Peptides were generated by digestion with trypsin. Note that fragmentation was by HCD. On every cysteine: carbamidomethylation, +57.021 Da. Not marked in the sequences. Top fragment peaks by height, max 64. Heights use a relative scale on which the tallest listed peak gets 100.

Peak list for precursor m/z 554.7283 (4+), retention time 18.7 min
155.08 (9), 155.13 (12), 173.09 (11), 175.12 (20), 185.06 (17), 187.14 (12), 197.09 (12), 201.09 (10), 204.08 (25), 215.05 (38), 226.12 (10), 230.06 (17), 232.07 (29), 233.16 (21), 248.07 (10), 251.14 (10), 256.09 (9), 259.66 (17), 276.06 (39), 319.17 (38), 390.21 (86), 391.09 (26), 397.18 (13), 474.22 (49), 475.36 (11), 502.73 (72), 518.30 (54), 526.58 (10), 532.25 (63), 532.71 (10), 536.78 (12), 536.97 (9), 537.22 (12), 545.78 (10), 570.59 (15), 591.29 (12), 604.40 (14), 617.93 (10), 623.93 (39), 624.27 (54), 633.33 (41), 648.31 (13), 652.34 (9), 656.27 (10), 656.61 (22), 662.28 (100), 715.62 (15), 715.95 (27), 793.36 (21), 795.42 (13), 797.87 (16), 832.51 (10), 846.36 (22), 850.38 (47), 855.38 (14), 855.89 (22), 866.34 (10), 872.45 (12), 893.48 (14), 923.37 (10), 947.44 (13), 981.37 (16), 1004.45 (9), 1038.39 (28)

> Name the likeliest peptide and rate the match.
ACDCDFRGTEGPGCDKASGR
Reliability: very high

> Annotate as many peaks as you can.
y1: 175.12
y3: 319.17
y4: 390.21
y5: 518.30
y5++: 259.66
y6: 633.33
y7: 793.36
y7++: 397.18
y8: 850.38
y9: 947.44
y9++: 474.22
y10: 1004.45
y10++: 502.73
y15++: 797.87
y15+++: 532.25
y16++: 855.38
y16+++: 570.59
y17+++: 623.93
y18+++: 662.28
y19+++: 715.62
y19++++: 536.97
b2: 232.07
y5-NH3++: 251.14
a2: 204.08
internal GP: 155.08
internal CD-CO: 248.07
internal CD: 276.06
internal DCD: 391.09
y19++++ iso1: 537.22
y17+++ iso1: 624.27
y19+++ iso1: 715.95
y16++ iso1: 855.89